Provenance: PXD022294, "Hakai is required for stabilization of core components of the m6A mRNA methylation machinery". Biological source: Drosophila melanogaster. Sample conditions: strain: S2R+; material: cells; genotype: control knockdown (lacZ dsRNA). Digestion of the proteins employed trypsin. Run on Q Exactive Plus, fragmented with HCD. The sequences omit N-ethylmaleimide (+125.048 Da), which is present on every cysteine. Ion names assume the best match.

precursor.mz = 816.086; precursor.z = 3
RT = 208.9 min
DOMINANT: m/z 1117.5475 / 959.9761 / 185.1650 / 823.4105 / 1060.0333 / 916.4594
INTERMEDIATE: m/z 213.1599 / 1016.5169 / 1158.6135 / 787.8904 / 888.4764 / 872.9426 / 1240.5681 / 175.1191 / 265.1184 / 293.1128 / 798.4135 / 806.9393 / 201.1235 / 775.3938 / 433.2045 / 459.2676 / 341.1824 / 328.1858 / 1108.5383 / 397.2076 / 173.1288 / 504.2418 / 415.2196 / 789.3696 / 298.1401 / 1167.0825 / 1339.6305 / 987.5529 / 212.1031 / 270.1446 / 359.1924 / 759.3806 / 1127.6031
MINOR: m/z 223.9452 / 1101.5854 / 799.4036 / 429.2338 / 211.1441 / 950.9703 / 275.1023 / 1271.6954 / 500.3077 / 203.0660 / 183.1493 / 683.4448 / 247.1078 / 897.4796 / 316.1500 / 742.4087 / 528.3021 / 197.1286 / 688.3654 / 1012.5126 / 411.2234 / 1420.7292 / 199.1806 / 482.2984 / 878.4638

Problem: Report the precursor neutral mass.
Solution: It is 2445.236 Da, since (m/z − 1.00728) × 3 gives that value.

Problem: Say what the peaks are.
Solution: {"y1": 175.1191, "y11²⁺": 759.3806, "y12²⁺": 787.8904, "y13²⁺": 823.4105, "y14²⁺": 872.9426, "y15²⁺": 916.4594, "y16²⁺": 959.9761, "y18²⁺": 1060.0333, "y19²⁺": 1117.5475, "y20²⁺": 1167.0825, "b2": 213.1599, "b3": 328.1858, "b4": 415.2196, "b5": 528.3021, "b11": 1016.5169, "y16-H2O²⁺": 950.9703, "y19-H2O²⁺": 1108.5383, "b4-H2O": 397.2076, "a2": 185.1650, "a5": 500.3077, "int. DS": 203.0660, "int. DSL-H2O": 298.1401, "int. DSL": 316.1500}

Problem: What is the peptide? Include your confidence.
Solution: LVDSLSSVAGSCLEQTTWLRR
Estimated confidence: 99%
Likely interfering peptide: SLSALGNVISALADGNK/2 at m/z 815.45, with b2 201.1235, b4 359.1924, y4 433.2045, y5 504.2418, y7 688.3654, b8 742.4087, y8 775.3938, y9 888.4764, y10 987.5529, y11 1101.5854, y12 1158.6135, y13 1271.6954